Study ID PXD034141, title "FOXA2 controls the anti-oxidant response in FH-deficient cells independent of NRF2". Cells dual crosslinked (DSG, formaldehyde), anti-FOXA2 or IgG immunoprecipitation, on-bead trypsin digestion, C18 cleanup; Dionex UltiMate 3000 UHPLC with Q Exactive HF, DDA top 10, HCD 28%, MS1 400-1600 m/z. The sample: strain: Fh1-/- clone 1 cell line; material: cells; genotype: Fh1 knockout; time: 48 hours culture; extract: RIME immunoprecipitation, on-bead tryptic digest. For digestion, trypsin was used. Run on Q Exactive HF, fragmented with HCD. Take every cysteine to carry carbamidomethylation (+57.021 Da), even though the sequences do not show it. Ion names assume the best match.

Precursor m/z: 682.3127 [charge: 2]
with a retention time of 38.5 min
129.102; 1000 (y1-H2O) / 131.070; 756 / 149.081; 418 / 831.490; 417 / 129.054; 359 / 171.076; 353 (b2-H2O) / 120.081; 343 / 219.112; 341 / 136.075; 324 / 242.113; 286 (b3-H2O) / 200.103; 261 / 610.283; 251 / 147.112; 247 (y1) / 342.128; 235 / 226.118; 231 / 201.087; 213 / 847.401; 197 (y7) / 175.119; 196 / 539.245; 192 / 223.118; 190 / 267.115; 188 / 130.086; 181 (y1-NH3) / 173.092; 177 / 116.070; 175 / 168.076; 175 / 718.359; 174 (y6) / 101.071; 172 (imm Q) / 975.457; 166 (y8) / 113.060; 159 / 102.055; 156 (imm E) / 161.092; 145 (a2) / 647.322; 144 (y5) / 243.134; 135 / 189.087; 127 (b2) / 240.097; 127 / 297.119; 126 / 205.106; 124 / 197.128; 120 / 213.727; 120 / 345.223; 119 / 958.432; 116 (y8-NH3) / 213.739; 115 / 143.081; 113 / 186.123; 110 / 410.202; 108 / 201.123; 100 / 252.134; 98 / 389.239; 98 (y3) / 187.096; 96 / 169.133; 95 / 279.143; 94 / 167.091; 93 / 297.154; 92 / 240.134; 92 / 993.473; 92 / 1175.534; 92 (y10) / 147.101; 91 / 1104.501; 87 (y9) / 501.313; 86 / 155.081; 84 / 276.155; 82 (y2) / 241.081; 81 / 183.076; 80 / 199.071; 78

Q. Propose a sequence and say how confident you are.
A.
- STAEQEAEELEK, probability 0.99

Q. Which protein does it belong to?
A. Targeting protein for Xklp2 (Tpx2, A2APB8), residues 385 to 396.